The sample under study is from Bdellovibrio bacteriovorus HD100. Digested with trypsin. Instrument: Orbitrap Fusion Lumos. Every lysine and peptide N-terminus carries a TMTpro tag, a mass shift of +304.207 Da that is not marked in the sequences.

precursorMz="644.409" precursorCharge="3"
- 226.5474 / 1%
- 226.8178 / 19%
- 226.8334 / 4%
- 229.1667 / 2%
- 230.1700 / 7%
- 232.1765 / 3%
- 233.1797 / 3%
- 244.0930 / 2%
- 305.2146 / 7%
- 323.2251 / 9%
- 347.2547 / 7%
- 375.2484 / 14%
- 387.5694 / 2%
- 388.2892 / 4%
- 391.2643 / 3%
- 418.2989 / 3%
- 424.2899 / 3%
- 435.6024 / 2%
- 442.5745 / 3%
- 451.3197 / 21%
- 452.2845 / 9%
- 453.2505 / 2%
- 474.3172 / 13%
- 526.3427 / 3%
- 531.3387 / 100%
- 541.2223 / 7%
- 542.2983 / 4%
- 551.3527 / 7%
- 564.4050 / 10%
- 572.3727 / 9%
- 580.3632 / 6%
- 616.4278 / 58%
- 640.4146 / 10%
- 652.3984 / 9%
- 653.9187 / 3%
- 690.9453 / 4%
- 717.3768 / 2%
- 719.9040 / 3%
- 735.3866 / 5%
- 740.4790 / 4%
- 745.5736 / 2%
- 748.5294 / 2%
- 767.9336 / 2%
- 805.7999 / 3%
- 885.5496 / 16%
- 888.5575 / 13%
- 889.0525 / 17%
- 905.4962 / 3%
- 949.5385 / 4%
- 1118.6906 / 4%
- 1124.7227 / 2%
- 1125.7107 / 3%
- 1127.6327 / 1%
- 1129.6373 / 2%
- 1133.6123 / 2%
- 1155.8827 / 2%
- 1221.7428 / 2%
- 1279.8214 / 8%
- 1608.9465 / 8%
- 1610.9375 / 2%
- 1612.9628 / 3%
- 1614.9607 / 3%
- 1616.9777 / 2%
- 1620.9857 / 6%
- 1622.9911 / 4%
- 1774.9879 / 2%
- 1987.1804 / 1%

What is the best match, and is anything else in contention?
{"FVTPAEVKK": "firm"}

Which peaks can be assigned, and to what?
cleaved tag at 305.2146; a1 at 424.2899; y1 at 451.3197; b1 at 452.2845; b2 at 551.3527; y6++ at 640.4146; b3 at 652.3984; y7++ at 690.9453; y8++ at 740.4790; b6 at 949.5385; y6 at 1279.8214